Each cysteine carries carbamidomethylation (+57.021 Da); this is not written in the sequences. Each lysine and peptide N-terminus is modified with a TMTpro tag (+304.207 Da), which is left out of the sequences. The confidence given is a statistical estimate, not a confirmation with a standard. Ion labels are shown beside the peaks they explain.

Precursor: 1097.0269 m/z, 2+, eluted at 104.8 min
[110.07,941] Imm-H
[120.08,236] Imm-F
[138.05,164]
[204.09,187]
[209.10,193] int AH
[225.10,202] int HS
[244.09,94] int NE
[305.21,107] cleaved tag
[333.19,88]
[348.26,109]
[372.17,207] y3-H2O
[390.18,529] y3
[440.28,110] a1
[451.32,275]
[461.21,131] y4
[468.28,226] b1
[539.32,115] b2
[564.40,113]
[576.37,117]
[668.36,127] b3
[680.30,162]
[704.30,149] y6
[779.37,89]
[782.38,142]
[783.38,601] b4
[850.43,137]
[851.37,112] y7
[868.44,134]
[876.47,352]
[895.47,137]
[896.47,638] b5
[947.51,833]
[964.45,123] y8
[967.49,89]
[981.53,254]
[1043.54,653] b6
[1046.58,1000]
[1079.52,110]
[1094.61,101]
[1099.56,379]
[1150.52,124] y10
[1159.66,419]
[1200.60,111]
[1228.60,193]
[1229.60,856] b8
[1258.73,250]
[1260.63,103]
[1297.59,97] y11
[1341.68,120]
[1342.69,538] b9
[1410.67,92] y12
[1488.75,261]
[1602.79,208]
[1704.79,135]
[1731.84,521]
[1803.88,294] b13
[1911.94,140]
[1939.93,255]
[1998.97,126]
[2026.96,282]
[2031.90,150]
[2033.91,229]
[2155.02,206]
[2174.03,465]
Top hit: YAEDIFGELFNEAHSF (prob. 99%)
Mods: only the fixed ones
Theoretical neutral mass: 2192.0387 Da
Share of listed intensity explained: 45%
From protein: Actin-binding protein WASF1 (Wasf1, Q5BJU7)
Location: 47-62
Termini: one end was not made by the enzyme
Order not fixed by the main ion series: G7-E8, N11-E12, H14-F16

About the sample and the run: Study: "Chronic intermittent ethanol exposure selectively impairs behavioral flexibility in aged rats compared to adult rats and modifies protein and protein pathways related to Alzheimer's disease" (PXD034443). Sample source (organism): Rattus norvegicus. Sample details: material: hippocampus; time: aged (70 weeks old at start); tmt mix: ethanol gavage and water gavage rats; fraction: 22. Proteolytic enzyme: trypsin. What were the spectra measured on? Q Exactive HF.